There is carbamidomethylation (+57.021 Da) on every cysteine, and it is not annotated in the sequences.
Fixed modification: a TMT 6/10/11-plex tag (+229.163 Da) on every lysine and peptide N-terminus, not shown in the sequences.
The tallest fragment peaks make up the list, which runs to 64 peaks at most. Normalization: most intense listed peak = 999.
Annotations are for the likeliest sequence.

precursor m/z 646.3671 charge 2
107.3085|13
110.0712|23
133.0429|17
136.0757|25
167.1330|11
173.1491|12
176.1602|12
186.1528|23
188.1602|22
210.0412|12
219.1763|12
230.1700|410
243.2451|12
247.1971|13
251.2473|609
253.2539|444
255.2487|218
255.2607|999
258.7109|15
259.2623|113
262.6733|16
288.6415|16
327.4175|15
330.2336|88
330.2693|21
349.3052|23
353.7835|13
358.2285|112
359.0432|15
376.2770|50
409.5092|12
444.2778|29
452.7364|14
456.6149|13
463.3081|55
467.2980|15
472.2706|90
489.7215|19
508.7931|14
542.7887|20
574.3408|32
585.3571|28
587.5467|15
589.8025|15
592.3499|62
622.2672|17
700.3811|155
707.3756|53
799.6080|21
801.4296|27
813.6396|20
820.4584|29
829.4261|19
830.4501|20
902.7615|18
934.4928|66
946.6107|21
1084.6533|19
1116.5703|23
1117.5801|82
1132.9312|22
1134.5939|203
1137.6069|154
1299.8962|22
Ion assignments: 376.28 is y1 +K; 463.31 is y2 +S; 592.35 is y3 +E; 707.38 is y4 +D; 820.46 is y5 +L; 934.49 is y6 +N; 358.23 is b1 +Q; 472.27 is b2 +N; 585.36 is b3 +L; 700.38 is b4 +D; 829.43 is b5 +E; 574.34 is y3-H2O; 330.23 is a1; 444.28 is a2; 801.43 is a5; 230.17 is whole tag
Shortlist:
1) QNLDESK | 99%
Modified residues: only the fixed ones | Calculated mass: 1290.7185 Da | Matched intensity: 27% | Protein: Prefoldin 6 subunit (AM593_07439, A0A3R5Q1M5) | Protein positions: 45-51 | Taxon: Mytilus galloprovincialis | Observed mass: 1290.720 Da

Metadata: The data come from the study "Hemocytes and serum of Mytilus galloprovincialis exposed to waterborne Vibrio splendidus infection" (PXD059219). The sample was taken from Mytilus galloprovincialis. Experimental condition: run type: fraction series; material: hemocytes; tmt mix: 5 control and 5 Vibrio splendidus infected pools; fraction: high pH fraction 3. Cleavage enzyme: trypsin. Data acquired on LTQ Orbitrap Elite.